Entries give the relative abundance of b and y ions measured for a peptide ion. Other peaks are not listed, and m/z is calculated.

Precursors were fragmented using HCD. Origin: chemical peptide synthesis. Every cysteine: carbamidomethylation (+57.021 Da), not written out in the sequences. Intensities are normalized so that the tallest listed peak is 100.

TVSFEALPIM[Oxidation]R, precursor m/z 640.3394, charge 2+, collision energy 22
-----
175.12 ... 4 y(1)+
201.12 ... 45 b(2)+
288.16 ... 19 b(3)+
322.15 ... 2 y(2)+
435.22 ... 8 b(4)+
496.77 ... 6 y(8)++
532.29 ... 100 y(4)+
540.28 ... 26 y(9)++
564.27 ... 16 b(5)+
589.82 ... 5 y(10)++
635.30 ... 6 b(6)+
645.38 ... 35 y(5)+
716.41 ... 54 y(6)+
748.39 ... 15 b(7)+
845.44 ... 76 b(8)+
992.52 ... 21 y(8)+
1079.56 ... 72 y(9)+
1105.56 ... 1 b(10)+
-----

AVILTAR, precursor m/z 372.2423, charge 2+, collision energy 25
-----
171.11 ... 29 b(2)+
175.12 ... 4 y(1)+
246.16 ... 2 y(2)+
284.20 ... 8 b(3)+
287.19 ... 6 y(5)++
347.20 ... 33 y(3)+
460.29 ... 57 y(4)+
573.37 ... 100 y(5)+
672.44 ... 1 y(6)+
-----

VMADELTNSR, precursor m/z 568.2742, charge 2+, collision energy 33
-----
175.12 ... 3 y(1)+
231.12 ... 31 b(2)+
262.15 ... 3 y(2)+
302.15 ... 4 b(3)+
376.19 ... 6 y(3)+
417.18 ... 2 b(4)+
477.24 ... 21 y(4)+
518.74 ... 2 y(9)++
590.33 ... 20 y(5)+
719.37 ... 24 y(6)+
834.40 ... 33 y(7)+
905.43 ... 100 y(8)+
1036.47 ... 14 y(9)+
-----

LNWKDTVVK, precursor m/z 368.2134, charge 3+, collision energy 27
-----
147.11 ... 75 y(1)+
173.13 ... 6 y(3)++
223.65 ... 1 y(4)++
228.13 ... 19 b(2)+
246.18 ... 56 y(2)+
271.66 ... 2 b(4)++
329.17 ... 1 b(5)++
345.21 ... 7 y(6)++
345.25 ... 14 y(3)+
414.21 ... 2 b(3)+
438.25 ... 66 y(7)++
446.30 ... 27 y(4)+
495.27 ... 100 y(8)++
561.32 ... 68 y(5)+
657.34 ... 2 b(5)+
689.42 ... 75 y(6)+
758.38 ... 4 b(6)+
857.45 ... 2 b(7)+
875.50 ... 8 y(7)+
-----

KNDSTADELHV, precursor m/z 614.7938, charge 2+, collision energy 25
-----
243.15 ... 6 b(2)+
255.15 ... 39 y(2)+
358.17 ... 10 b(3)+
368.23 ... 14 y(3)+
445.20 ... 1 b(4)+
497.27 ... 11 y(4)+
546.25 ... 2 b(5)+
556.25 ... 100 b(10)++
612.30 ... 6 y(5)+
617.29 ... 3 b(6)+
683.34 ... 6 y(6)+
732.32 ... 13 b(7)+
784.38 ... 6 y(7)+
861.36 ... 12 b(8)+
871.42 ... 13 y(8)+
974.44 ... 35 b(9)+
986.44 ... 13 y(9)+
1100.49 ... 33 y(10)+
-----

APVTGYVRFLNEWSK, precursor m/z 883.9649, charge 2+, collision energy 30
-----
147.11 ... 44 y(1)+
169.10 ... 50 b(2)+
234.14 ... 99 y(2)+
268.17 ... 42 b(3)+
369.21 ... 11 b(4)+
420.22 ... 65 y(3)+
549.27 ... 10 y(4)+
663.31 ... 31 y(5)+
674.36 ... 32 b(12)++
750.39 ... 49 y(12)++
767.40 ... 9 b(13)++
776.39 ... 9 y(6)+
810.91 ... 11 b(14)++
844.47 ... 13 b(8)+
848.45 ... 71 y(14)++
923.46 ... 10 y(7)+
1079.56 ... 33 y(8)+
1104.62 ... 36 b(10)+
1218.66 ... 26 b(11)+
1341.69 ... 11 y(10)+
1347.71 ... 100 b(12)+
1398.72 ... 49 y(11)+
1499.76 ... 54 y(12)+
1533.78 ... 47 b(13)+
1598.83 ... 24 y(13)+
1620.82 ... 25 b(14)+
-----

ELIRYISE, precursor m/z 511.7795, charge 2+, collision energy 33
-----
148.06 ... 75 y(1)+
235.09 ... 100 y(2)+
243.13 ... 15 b(2)+
356.22 ... 2 b(3)+
512.32 ... 34 b(4)+
667.34 ... 31 y(5)+
675.38 ... 37 b(5)+
780.43 ... 71 y(6)+
788.47 ... 32 b(6)+
875.50 ... 12 b(7)+
893.51 ... 7 y(7)+
-----

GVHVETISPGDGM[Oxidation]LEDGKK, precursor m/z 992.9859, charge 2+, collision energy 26
-----
294.16 ... 70 b(3)+
332.23 ... 25 y(3)+
393.22 ... 49 b(4)+
522.27 ... 66 b(5)+
623.31 ... 51 b(6)+
736.40 ... 49 b(7)+
823.43 ... 85 b(8)+
893.44 ... 51 y(8)+
914.94 ... 47 y(17)++
1092.53 ... 25 b(11)+
1162.54 ... 100 y(11)+
1249.57 ... 66 y(12)+
1463.70 ... 51 y(14)+
1592.75 ... 53 y(15)+
-----

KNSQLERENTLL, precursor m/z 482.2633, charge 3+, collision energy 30
-----
132.10 ... 45 y(1)+
243.15 ... 2 b(2)+
245.19 ... 5 y(2)+
428.74 ... 1 b(7)++
458.24 ... 3 b(4)+
493.26 ... 4 b(8)++
550.28 ... 31 b(9)++
571.32 ... 1 b(5)+
600.80 ... 100 b(10)++
657.34 ... 21 b(11)++
-----

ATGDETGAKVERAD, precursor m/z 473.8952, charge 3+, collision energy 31
-----
173.09 ... 14 b(2)+
359.20 ... 2 y(6)++
361.18 ... 3 y(3)+
394.72 ... 1 y(7)++
423.23 ... 7 y(8)++
473.75 ... 19 y(9)++
490.23 ... 6 y(4)+
538.27 ... 14 y(10)++
589.29 ... 11 y(5)+
595.79 ... 14 y(11)++
624.30 ... 100 y(12)++
674.82 ... 25 y(13)++
717.39 ... 6 y(6)+
788.43 ... 3 y(7)+
845.45 ... 7 y(8)+
946.50 ... 3 y(9)+
-----

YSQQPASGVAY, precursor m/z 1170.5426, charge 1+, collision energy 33
-----
182.08 ... 1 y(1)+
251.10 ... 6 b(2)+
253.12 ... 7 y(2)+
379.16 ... 14 b(3)+
496.24 ... 5 y(5)+
507.22 ... 31 b(4)+
567.28 ... 2 y(6)+
604.27 ... 6 b(5)+
664.33 ... 100 y(7)+
675.31 ... 9 b(6)+
762.34 ... 8 b(7)+
792.39 ... 3 y(8)+
819.36 ... 8 b(8)+
918.43 ... 10 b(9)+
989.47 ... 5 b(10)+
-----

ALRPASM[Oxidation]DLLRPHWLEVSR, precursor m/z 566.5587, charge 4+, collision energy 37
-----
175.12 ... 22 y(1)+
185.13 ... 10 b(2)+
262.15 ... 11 y(2)+
302.18 ... 2 y(5)++
341.23 ... 25 b(3)+
361.22 ... 39 y(3)+
372.20 ... 2 b(7)++
414.23 ... 2 b(11)+++
429.71 ... 5 b(8)++
463.75 ... 4 y(7)++
469.27 ... 5 y(11)+++
490.26 ... 100 y(4)+
492.27 ... 7 b(13)+++
507.62 ... 2 y(12)+++
509.32 ... 15 b(5)+
512.27 ... 7 y(8)++
554.30 ... 5 b(14)+++
590.32 ... 12 y(9)++
596.35 ... 22 b(6)+
603.35 ... 100 y(5)+
620.85 ... 11 b(11)++
635.01 ... 2 b(16)+++
646.86 ... 44 y(10)++
669.37 ... 5 b(12)++
693.70 ... 3 y(17)+++
703.41 ... 33 y(11)++
731.40 ... 5 y(18)+++
737.90 ... 81 b(13)++
743.39 ... 4 b(7)+
760.92 ... 34 y(12)++
789.43 ... 30 y(6)+
830.94 ... 6 b(14)++
834.44 ... 3 y(13)++
858.41 ... 21 b(8)+
877.95 ... 2 y(14)++
926.48 ... 2 y(7)+
971.50 ... 2 b(9)+
1023.54 ... 15 y(8)+
-----